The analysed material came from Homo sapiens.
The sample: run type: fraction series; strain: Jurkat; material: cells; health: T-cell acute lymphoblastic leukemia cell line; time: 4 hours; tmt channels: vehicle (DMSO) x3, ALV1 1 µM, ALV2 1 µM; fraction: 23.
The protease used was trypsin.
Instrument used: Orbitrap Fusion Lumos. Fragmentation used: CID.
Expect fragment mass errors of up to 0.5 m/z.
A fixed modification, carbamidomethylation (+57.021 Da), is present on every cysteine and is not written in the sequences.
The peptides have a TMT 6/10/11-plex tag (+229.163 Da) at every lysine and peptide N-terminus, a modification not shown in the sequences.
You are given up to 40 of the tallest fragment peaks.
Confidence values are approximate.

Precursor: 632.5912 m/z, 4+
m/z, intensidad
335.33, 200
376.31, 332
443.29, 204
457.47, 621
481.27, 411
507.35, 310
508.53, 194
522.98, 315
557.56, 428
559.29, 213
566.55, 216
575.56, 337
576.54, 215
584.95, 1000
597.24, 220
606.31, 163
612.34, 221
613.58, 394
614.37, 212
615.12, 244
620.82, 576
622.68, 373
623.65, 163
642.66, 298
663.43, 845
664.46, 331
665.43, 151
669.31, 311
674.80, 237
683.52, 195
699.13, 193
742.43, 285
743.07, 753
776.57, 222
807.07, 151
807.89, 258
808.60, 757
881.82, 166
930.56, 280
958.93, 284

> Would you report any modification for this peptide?
No modification to report.

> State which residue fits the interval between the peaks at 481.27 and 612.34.
The gap comes to 131.07. The residue that fits is methionine (M), residue mass 131.04.

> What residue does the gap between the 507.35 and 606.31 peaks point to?
The gap is 98.96, which matches valine (V), residue mass 99.07.

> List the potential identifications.
  NHMGPFMSILQEHIGVMK	0.99

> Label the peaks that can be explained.
y1 +K: 376.31
y2 +M: 507.35
y3 +V: 606.31
y4 +G: 663.43
y5 +I: 776.57
y9^2+: 642.66
y10^2+ +I: 699.13
y11^2+ +S: 742.43
y13^2+ +FM: 881.82
y15^2+ +GP: 958.93
b2 +NH: 481.27
b3 +M: 612.34
b4 +G: 669.31
b4^2+: 335.33
b7^2+ +PFM: 522.98
b8^2+ +S: 566.55
b13^3+: 584.95
b6^2+ or y6^2+: 457.47
b14^3+ or b9^2+: 622.68
b12^2+ or y12^2+: 807.89
y4 M+1: 664.46

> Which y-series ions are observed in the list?
y1, y2, y3, y4, y5, y9, y10, y11, y13 and y15.

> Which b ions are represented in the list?
b2, b3, b4, b7, b8 and b13.